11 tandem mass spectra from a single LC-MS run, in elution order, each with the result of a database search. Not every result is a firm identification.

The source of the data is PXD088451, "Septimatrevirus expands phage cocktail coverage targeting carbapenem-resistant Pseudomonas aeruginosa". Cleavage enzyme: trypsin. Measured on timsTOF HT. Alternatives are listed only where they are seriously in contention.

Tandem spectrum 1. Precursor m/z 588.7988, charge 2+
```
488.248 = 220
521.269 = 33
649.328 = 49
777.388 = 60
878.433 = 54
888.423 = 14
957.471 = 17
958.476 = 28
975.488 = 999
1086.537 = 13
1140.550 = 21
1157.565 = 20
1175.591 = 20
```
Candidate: AQPTQQGTSTR via the M+2 peak
Assignment confidence: 0.90
What each peak is:
521.27 y5
649.33 y6 +Q
777.39 y7 +Q
878.43 y8 +T
975.49 y9 +P
488.25 y9^2
957.47 y9-H2O
958.48 y9-H2O+i

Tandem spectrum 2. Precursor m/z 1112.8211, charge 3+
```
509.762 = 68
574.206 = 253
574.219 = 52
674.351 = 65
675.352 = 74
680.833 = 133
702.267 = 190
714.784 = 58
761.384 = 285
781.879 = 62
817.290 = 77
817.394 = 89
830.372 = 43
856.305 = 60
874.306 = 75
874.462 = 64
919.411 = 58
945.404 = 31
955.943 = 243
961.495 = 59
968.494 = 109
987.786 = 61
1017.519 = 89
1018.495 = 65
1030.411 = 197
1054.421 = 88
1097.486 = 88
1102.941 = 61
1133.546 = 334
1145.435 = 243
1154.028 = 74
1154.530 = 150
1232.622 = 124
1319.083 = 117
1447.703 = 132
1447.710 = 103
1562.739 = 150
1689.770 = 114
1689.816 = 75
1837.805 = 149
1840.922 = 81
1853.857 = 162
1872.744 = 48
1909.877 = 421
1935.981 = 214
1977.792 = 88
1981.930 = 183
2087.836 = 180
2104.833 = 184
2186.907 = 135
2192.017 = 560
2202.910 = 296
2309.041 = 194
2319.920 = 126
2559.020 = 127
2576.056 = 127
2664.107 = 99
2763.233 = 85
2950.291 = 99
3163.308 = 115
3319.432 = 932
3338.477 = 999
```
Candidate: GGDASGEGAN[Deamidated]GGVDPNAGYGANSGAVDGSLSDEAALR
Assignment confidence: 0.90
What each peak is:
674.35 y6
761.38 y7 +S
874.46 y8 +L
961.50 y9 +S
509.76 y10^2 +G
1133.55 y11 +D
1232.62 y12 +V
680.83 y14^2 +GA
1447.70 y15 +S
1689.82 y18 +GAN
1909.88 y20 +GY
2192.02 y23 +PNA
1154.03 y24^2 +D
2763.23 y30
574.21 b7
702.27 b9 +GA
817.29 b10 +N[Deamidated]
874.31 b11 +G
1030.41 b13 +GV
1145.44 b14 +D
2104.83 b25
2576.06 b30
856.31 b11-H2O
1872.74 b22-NH3
2087.84 b25-NH3
2186.91 b26-NH3
2559.02 b30-NH3
1154.53 y24^2+i

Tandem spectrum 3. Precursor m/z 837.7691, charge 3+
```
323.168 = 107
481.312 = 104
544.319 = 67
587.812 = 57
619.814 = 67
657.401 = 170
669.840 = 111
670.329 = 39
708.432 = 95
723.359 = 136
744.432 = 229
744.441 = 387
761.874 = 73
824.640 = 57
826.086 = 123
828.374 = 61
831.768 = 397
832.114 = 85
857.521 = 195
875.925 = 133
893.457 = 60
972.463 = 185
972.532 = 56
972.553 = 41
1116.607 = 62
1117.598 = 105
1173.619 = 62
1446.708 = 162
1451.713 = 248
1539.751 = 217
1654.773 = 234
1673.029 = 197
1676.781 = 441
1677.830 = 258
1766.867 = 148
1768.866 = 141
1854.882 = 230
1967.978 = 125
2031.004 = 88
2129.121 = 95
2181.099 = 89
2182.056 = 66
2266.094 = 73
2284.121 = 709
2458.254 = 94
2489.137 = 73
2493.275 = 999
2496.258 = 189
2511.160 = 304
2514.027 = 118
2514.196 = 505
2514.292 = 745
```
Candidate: KVPGVQVQDNN[Deamidated]GTGGSDISLNVGVR
Assignment confidence: 0.85
Not ruled out: KVPGVQVQDN[Deamidated]NGTGGSDISLNVGVR, probability 0.10
The peaks do not settle the modification site.
What each peak is for the leading candidate:
544.32 y5
657.40 y6 +L
744.43 y7 +S
857.52 y8 +I
972.55 y9 +D
1116.61 y11 +GS
1173.62 y12 +G
1446.71 y15 +N[Deamidated]GT
2031.00 y20
2284.12 y23 +PGV
481.31 b5
708.43 b7 +QV
669.84 b13^2
1539.75 b16 +GGS
1654.77 b17 +D
1854.88 b19 +IS
1967.98 b20 +L
2181.10 b22 +NV
2266.09 y23-H2O
761.87 b16-NH3^2
875.93 b18-NH3^2
831.77 parent-H2O^3

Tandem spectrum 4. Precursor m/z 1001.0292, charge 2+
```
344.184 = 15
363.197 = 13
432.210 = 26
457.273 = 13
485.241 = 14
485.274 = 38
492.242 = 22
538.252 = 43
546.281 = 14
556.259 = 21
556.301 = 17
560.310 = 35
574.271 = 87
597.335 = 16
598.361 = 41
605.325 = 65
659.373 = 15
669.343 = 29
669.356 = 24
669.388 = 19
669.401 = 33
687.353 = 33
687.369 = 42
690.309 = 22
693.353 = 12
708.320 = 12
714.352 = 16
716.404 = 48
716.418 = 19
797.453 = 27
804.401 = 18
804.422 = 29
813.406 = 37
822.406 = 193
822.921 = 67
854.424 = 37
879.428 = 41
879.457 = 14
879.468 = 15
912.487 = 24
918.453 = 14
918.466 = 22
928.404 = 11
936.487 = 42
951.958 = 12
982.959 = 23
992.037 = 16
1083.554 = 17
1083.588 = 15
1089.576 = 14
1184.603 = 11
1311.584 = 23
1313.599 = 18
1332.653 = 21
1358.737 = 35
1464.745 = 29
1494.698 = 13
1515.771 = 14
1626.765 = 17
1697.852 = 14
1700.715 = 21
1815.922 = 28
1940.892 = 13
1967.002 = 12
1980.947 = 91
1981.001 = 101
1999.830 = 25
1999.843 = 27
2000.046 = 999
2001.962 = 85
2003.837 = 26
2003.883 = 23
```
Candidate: LATAQLAQDGLNAQLETSR via the M+1 peak
Assignment confidence: 0.99
What each peak is:
363.20 y3 +TSR
492.24 y4 +E
605.33 y5 +L
804.42 y7 +AQ
918.47 y8 +N
1515.77 y14
1815.92 y17 +TAQ
485.27 b5
598.36 b6 +L
669.39 b7 +A
797.45 b8 +Q
912.49 b9 +D
813.41 y15-H2O^2
1697.85 y16-NH3
2000.05 parent

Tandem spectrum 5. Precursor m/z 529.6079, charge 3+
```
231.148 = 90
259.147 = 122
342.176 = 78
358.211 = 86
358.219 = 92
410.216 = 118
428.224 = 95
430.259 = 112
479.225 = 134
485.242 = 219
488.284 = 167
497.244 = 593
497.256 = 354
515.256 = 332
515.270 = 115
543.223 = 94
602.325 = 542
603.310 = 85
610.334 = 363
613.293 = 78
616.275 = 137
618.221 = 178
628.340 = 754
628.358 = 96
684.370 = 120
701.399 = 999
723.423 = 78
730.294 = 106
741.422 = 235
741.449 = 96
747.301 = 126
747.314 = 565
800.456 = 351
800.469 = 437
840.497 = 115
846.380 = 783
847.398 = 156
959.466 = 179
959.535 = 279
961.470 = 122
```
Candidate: KDWEGMVLLSS[Dehydrated]SPR
Assignment confidence: 0.30
Not ruled out: KDWEGMVLLSSS[Dehydrated]PR, probability 0.10
The peaks do not settle the modification site.
What each peak is for the leading candidate:
428.22 y4
515.26 y5 +S
628.34 y6 +L
741.42 y7 +L
840.50 y8 +V
616.28 b5
747.31 b6 +M
846.38 b7 +V
959.47 b8 +L
342.18 y3-NH3
410.22 y4-H2O
497.24 y5-H2O
610.33 y6-H2O
730.29 b6-NH3

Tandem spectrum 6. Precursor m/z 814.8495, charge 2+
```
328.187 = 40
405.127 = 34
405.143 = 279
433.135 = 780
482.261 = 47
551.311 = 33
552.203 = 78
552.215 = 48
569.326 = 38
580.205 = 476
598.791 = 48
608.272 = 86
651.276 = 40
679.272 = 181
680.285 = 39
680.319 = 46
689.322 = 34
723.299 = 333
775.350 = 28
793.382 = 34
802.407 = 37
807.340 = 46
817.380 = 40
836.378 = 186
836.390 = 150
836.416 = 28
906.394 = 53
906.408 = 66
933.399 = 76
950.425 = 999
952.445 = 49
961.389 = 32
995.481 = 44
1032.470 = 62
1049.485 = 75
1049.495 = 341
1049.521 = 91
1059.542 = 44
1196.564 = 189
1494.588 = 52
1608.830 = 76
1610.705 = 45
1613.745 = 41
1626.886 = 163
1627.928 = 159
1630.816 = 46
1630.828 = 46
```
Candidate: DN[Ammonia-loss]GYFVNLDC[Carbamidomethyl]ATEK
Assignment confidence: 0.70
What each peak is:
608.27 y5
723.30 y6 +D
836.38 y7 +L
950.43 y8 +N
1049.50 y9 +V
1196.56 y10 +F
598.79 y10^2
680.32 y11^2 +Y
433.14 b4
580.21 b5 +F
679.27 b6 +V
906.39 b8 +NL
933.40 y8-NH3
1032.47 y9-NH3
405.14 a4
651.28 a6

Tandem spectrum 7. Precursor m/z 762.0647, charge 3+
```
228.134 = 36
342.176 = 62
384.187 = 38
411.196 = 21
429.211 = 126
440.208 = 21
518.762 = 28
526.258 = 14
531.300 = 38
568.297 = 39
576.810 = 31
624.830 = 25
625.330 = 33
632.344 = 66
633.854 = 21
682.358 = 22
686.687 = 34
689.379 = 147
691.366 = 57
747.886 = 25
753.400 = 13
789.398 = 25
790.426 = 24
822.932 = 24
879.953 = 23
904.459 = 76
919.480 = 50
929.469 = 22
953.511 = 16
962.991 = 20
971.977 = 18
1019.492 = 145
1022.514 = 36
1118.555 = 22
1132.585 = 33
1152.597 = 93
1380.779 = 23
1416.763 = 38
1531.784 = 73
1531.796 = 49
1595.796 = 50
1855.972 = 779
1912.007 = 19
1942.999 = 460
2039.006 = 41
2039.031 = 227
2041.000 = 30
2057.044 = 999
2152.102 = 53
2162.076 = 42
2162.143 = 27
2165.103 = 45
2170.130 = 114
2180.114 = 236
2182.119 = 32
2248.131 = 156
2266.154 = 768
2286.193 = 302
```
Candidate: NLNSPNLDK[Carbamidomethyl]VIDNTGTWGIR
Assignment confidence: 0.70
What each peak is:
531.30 y4
632.34 y5 +T
689.38 y6 +G
790.43 y7 +T
904.46 y8 +N
1019.49 y9 +D
1132.59 y10 +I
1416.76 y12 +K[Carbamidomethyl]V
1531.78 y13 +D
822.93 y14^2 +L
879.95 y15^2 +N
1855.97 y16 +P
1943.00 y17 +S
2057.04 y18 +N
2170.13 y19 +L
228.13 b2 +NL
342.18 b3 +N
429.21 b4 +S
526.26 b5 +P
753.40 b7 +NL
1152.60 b10 +DK[Carbamidomethyl]V
576.81 b10^2
747.89 b13^2 +IDN
1595.80 b14 +T
919.48 y16-H2O^2
962.99 y17-H2O^2
2039.03 y18-H2O
2152.10 y19-H2O
411.20 b4-H2O
518.76 b9-NH3^2
568.30 b10-NH3^2
624.83 b11-NH3^2
682.36 b12-NH3^2
789.40 b14-H2O^2
625.33 PNLDK[Carbamidomethyl] internal

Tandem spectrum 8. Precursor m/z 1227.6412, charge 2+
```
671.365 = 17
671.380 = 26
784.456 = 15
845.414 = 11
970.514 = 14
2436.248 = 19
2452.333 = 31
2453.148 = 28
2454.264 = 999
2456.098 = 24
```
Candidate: LGWSTSNVVNVAGQAADLPDAAVAK
Assignment confidence: 0.60
What each peak is:
671.37 y7
784.46 y8 +L
970.51 y10 +AD
845.41 b8
2454.26 parent

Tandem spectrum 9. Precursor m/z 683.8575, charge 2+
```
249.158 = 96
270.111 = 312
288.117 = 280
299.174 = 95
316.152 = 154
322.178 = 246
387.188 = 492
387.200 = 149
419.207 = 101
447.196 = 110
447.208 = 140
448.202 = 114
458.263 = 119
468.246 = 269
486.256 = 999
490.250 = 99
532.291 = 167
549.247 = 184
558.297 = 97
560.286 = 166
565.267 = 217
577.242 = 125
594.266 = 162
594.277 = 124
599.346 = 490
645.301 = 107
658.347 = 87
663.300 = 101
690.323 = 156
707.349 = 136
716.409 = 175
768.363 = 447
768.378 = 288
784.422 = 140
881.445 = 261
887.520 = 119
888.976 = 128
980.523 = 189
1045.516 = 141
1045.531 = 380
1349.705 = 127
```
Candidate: ASEVVIGGANFFGV
Assignment confidence: 0.90
What each peak is:
322.18 y3 +FGV
768.36 y8
881.45 y9 +I
980.52 y10 +V
288.12 b3 +ASE
387.19 b4 +V
486.26 b5 +V
599.35 b6 +I
784.42 b9 +GGA
1045.53 b11 +NF
270.11 b3-H2O
468.25 b5-H2O
458.26 a5
299.17 IGGA internal
316.15 SEV internal

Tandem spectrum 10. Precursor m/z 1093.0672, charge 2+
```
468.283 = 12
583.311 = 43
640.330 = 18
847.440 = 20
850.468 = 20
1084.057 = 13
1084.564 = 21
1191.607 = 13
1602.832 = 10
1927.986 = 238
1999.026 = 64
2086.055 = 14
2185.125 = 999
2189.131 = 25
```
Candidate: VSAPIDGPLGSGSTVTFSFFAK
Assignment confidence: 0.90
What each peak is:
847.44 y7
1191.61 y11
1602.83 y16
1927.99 y19 +PID
1999.03 y20 +A
2086.06 y21 +S
468.28 b5
583.31 b6 +D
640.33 b7 +G
850.47 b9 +PL
1084.06 parent-H2O^2
2185.13 parent
1084.56 parent-H2O^2+i

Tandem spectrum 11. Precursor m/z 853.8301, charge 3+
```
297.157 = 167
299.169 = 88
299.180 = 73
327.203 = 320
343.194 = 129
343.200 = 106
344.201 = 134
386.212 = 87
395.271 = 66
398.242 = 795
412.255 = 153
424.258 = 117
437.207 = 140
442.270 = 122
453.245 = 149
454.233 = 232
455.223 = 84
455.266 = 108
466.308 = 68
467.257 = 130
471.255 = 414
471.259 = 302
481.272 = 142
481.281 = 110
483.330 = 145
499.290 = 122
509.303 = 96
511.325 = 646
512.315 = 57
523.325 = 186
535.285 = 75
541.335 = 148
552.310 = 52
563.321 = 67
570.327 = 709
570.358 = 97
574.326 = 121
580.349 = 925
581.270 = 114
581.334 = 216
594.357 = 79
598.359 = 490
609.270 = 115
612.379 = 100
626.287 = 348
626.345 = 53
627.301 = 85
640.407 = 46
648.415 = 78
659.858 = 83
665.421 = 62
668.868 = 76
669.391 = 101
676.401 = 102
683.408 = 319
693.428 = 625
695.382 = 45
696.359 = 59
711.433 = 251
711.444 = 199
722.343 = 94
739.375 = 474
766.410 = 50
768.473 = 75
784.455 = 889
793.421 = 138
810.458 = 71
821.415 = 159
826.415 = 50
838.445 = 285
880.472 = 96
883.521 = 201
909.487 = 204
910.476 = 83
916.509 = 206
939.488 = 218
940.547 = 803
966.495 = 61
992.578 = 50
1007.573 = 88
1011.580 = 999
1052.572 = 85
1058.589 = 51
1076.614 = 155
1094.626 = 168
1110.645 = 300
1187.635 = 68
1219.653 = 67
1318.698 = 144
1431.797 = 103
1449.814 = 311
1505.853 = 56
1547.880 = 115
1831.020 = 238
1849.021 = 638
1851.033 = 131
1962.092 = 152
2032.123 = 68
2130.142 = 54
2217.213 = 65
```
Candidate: IVNAISLPAQSAGNLVAGVTIVQLT[Dehydrated]Q
Assignment confidence: 0.85
What each peak is:
343.20 y3 +LT[Dehydrated]Q
471.26 y4 +Q
570.33 y5 +V
683.41 y6 +I
784.46 y7 +T
883.52 y8 +V
940.55 y9 +G
1011.58 y10 +A
1110.65 y11 +V
1849.02 y19
1962.09 y20 +L
327.20 b3 +IVN
398.24 b4 +A
511.33 b5 +I
598.36 b6 +S
711.44 b7 +L
1007.57 b10 +PAQ
1094.63 b11 +S
1449.81 b15
453.25 y4-H2O
454.23 y4-NH3
552.31 y5-H2O
1831.02 y19-H2O
2032.12 y21-NH3
580.35 b6-H2O
581.33 b6-NH3
693.43 b7-H2O
1076.61 b11-H2O
1318.70 b14-H2O
1431.80 b15-H2O
483.33 a5
570.36 a6
297.16 PAQ internal
424.26 VQLT[Dehydrated] internal
442.27 TIVQ internal
455.22 PAQSA internal